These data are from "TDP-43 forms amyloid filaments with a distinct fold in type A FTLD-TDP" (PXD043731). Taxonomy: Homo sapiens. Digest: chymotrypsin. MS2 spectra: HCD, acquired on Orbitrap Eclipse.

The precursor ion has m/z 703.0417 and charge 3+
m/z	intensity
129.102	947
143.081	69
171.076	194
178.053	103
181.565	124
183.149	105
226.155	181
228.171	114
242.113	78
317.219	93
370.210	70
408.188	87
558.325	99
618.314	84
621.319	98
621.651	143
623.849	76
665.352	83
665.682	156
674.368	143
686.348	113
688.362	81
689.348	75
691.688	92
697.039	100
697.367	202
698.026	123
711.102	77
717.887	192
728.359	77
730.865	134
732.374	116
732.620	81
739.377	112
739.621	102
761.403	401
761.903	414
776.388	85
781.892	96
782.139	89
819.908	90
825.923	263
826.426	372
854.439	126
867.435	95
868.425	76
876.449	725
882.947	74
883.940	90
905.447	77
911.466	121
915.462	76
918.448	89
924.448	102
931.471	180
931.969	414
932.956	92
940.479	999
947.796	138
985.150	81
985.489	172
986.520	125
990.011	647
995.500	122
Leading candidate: KVQTESSTGSVGSNRVRTTL (confidence 0.90)
Mods: none | Theoretical neutral mass: 2106.1029 Da | Error: +0.2 ppm | Bond coverage: 9 of 19 | From protein: Protein pelota homolog (PELO, Q9BRX2) | Protein positions: 46-65 | Neutral mass: 2106.103 Da | Termini: one end was not made by the enzyme | Residues the ladder does not order: S10-L20
Matched peaks: 940.479: y18++, 876.449: y17++, 990.011: y19++, 761.903: y15++ M+1, 931.969: y18-NH3++, 761.403: y15++, 826.426: y16++ M+1, 825.923: y16++, 697.367: p-NH3+++, 717.887: y14++, 931.471: y18-H2O++, 674.368: y13++, 228.171: b2+, 697.039: p-H2O+++, 867.435: y17-H2O++, 918.448: b9+, 623.849: y12++